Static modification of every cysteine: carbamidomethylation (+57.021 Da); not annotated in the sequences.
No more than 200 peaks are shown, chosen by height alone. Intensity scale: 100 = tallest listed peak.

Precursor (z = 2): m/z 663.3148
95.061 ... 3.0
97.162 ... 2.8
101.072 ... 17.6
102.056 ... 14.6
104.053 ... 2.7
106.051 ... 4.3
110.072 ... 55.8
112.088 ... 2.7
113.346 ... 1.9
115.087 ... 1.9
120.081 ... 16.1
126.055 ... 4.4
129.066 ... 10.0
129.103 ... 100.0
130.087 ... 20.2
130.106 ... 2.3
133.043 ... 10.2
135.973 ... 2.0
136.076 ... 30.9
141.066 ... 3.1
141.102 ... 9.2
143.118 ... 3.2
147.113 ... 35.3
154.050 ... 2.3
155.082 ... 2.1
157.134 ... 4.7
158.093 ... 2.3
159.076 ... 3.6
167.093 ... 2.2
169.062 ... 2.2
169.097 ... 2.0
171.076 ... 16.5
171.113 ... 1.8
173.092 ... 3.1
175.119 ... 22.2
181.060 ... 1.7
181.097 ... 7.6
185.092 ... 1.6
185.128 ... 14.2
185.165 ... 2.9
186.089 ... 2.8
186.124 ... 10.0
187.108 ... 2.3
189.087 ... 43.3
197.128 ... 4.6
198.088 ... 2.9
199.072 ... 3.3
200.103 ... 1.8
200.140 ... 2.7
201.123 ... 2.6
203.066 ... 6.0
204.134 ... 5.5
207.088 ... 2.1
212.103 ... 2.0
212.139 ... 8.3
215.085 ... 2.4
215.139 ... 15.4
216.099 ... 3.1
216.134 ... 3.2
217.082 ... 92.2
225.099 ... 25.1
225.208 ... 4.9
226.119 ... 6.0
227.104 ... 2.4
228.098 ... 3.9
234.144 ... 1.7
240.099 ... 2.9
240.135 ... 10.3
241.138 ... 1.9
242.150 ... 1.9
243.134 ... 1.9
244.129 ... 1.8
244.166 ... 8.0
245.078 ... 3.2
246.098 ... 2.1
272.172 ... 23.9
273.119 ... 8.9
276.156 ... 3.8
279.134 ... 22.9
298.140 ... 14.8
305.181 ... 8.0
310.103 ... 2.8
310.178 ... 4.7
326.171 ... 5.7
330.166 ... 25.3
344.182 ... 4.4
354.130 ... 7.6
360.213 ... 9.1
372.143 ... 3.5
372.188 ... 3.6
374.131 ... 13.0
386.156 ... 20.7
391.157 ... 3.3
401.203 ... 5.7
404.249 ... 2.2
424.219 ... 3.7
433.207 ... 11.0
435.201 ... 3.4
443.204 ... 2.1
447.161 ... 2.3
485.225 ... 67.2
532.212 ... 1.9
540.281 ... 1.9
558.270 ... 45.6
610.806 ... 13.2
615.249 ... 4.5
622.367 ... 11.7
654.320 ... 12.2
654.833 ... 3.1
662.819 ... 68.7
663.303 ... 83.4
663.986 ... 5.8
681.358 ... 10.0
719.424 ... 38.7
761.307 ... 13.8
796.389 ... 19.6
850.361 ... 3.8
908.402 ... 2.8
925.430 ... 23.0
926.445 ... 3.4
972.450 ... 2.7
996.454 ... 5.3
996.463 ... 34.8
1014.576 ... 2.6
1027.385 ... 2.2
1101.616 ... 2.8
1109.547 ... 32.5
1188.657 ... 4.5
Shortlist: {"SELAEDKENYK": "99%"}
Mods: none
Calculated monoisotopic mass: 1324.6147 Da
Share of listed intensity explained: 34%
Bond coverage: 8 of 10
Source protein: Heat shock protein HSP 90-beta (Hsp90ab1, P11499)
Neutral mass: 1324.615 Da
Residues whose order the peaks leave open: S1-E2, K7-E8
Assigned peaks:
129.103	y1-H2O
217.082	b2
189.087	a2
147.113	y1
996.463	y8
1109.547	y9
136.076	Imm-Y
330.166	b3
925.430	y7
130.087	y1-NH3
796.389	y6
102.056	Imm-E
681.358	y5
401.203	b4
310.178	y2
424.219	y3
372.188	KEN internal
199.072	b2-H2O
908.402	y7-NH3
130.106	y1-H2O iso1

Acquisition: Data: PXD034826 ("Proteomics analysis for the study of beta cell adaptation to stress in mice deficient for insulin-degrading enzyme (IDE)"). Sampled organism(s): Mus musculus. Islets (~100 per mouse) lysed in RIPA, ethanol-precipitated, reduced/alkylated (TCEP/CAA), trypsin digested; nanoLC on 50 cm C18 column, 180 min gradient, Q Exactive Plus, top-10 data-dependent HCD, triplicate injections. Recorded for this sample: strain: NOD; material: pancreatic islets. Digestion was done with trypsin. Charge deconvolution was applied to those fragments whose charge was readable.